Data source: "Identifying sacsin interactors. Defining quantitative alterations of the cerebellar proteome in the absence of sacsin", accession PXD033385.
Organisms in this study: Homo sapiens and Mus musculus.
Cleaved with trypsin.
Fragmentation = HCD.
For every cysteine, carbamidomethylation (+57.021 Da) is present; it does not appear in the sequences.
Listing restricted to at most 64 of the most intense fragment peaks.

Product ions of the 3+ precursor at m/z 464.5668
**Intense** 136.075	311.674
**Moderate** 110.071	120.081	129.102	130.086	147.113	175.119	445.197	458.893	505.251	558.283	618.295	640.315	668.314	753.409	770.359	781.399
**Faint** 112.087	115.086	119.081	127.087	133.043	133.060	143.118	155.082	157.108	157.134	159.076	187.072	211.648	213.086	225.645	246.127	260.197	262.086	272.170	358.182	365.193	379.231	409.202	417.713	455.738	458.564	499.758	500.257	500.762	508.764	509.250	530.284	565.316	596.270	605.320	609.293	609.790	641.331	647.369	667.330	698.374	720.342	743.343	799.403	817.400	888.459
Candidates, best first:
1. RCQLPDGSFRR (confidence 0.90)
Modified residues: only the fixed ones; Calculated monoisotopic mass: 1390.6888 Da; Matched intensity: 39%; Bond coverage: 6 of 10; Measured neutral mass: 1390.679 Da
Fragment ions:
112.087	imm R-NH3
120.081	imm F
133.043	imm C(cam)
157.108	y1-H2O
175.119	y1
311.674	y5(2+)
409.202	y7-NH3(2+)
417.713	y7(2+)
445.197	b3
458.564	precursor-H2O(3+)
458.893	precursor-NH3(3+)
530.284	a4
558.283	b4
565.316	y4
605.320	y5-NH3
609.293	b10(2+)
609.790	y10-NH3(2+)
618.295	y10(2+)
720.342	y6-NH3
770.359	b6
817.400	y7-NH3